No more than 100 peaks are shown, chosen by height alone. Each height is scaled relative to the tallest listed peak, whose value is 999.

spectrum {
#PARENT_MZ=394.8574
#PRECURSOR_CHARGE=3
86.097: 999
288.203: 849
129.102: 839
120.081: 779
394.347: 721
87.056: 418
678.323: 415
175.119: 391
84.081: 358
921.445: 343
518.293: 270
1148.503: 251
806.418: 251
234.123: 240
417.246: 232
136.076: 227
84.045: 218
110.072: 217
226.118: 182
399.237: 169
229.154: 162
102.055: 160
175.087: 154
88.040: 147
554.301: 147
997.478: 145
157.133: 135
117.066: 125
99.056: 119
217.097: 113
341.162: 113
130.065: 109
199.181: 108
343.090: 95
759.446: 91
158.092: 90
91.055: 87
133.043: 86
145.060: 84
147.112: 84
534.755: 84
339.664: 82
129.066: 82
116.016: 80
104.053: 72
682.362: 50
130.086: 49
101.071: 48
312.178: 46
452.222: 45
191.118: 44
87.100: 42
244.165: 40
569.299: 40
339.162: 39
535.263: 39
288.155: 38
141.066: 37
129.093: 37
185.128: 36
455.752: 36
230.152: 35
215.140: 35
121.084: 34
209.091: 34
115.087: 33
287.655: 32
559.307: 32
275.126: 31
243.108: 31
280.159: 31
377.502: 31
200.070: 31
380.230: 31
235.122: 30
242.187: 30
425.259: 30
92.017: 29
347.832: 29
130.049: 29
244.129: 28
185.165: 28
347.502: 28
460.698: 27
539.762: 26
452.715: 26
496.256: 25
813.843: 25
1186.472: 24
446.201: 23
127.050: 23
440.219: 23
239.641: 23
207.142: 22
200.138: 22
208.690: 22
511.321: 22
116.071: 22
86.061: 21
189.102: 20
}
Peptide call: NFDKC[Carbamidomethyl]TELR
How sure: high, 99%
Theoretical neutral mass: 1181.5499 Da | Share of listed intensity explained: 53% | Protein match: Vitellogenin (NEMVEDRAFT_v1g205229, A7S177) | Precursor neutral mass: 1181.550 Da | Termini: one end was not made by the enzyme
Ion assignments: 86.097 is Imm-L/I | 288.203 is y(2) | 120.081 is Imm-F | 87.056 is a(1) | 678.323 is y(5) | 175.119 is y(1) | 84.081 is Imm-K-NH3 | 921.445 is y(7) | 518.293 is y(4) | 806.418 is y(6) | 234.123 is a(2) | 417.246 is y(3) | 84.045 is Imm-E-H2O | 399.237 is y(3)-H2O | 102.055 is Imm-E | 88.040 is Imm-D | 158.092 is y(1)-NH3 | 133.043 is Imm-C(cam) | 534.755 is y(8)^2 | 339.664 is y(5)^2 | 452.222 is y(7)-H2O^2 | 87.100 is Imm-L/I 13C | 121.084 is Imm-F 13C | 244.129 is internal DK | 452.715 is y(7)-NH3^2

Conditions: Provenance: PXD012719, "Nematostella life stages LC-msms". Sample source (organism): Nematostella vectensis. Cleavage enzyme: trypsin. The mass spectrometer was Q Exactive. The peak lists were processed by MaxQuant, which moves fragments of known charge to their 1+ m/z.